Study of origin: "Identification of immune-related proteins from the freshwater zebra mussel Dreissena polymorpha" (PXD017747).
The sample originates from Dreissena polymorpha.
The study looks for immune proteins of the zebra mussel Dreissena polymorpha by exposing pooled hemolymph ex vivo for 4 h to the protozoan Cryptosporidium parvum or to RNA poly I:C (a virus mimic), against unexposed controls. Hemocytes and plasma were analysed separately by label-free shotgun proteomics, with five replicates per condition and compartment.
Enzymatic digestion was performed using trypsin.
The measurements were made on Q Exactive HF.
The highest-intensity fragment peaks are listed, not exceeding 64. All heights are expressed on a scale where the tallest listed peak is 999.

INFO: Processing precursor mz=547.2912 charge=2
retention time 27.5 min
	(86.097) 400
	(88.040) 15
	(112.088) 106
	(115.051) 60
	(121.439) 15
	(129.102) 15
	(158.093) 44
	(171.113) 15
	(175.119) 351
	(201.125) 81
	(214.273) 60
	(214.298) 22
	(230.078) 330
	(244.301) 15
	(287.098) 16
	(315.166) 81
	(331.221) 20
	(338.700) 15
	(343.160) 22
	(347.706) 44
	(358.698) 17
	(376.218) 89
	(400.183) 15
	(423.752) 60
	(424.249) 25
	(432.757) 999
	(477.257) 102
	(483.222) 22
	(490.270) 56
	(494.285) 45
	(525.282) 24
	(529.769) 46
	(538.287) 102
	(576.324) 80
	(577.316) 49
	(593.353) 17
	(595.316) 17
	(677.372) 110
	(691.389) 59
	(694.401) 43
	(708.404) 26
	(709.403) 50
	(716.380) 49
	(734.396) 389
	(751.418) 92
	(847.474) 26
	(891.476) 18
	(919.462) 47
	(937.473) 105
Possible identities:
* GGDLGTVYRR (confidence 99%)
Calculated mass: 1092.5676 Da | Share of listed intensity explained: 87% | Backbone bonds with an ion: 8 of 9 | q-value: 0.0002 | Protein match: Arginine kinase (DPMN_045310, A0A9D4I1A3) | Protein positions: 642-651 | Measured neutral mass: 1092.568 Da | Order not fixed by the main ion series: none
Fragment assignments: y7++ 432.757, L/I immonium 86.097, y6-NH3+ 734.396, y1+ 175.119, b3+ 230.078, y5-NH3+ 677.372, R-NH3 immonium 112.088, y3-NH3+ 477.257, p-H2O++ 538.287, y6+ 751.418, y6++ 376.218, int(TV) 201.125, a4+ 315.166, y4-NH3+ 576.324, y7-H2O++ 423.752, b2+ 115.051, y8++ 490.270, b9+ 919.462, y3+ 494.285, y5++ 347.706, y1-NH3+ 158.093, y5+ 694.401, y7-NH3+ 847.474, y7-NH3++ 424.249, b6-H2O+ 483.222, b4+ 343.160, y2+ 331.221, a9+ 891.476, y4+ 593.353, y5-H2O++ 338.700, int(LG) 171.113, b5+ 400.183, D immonium 88.040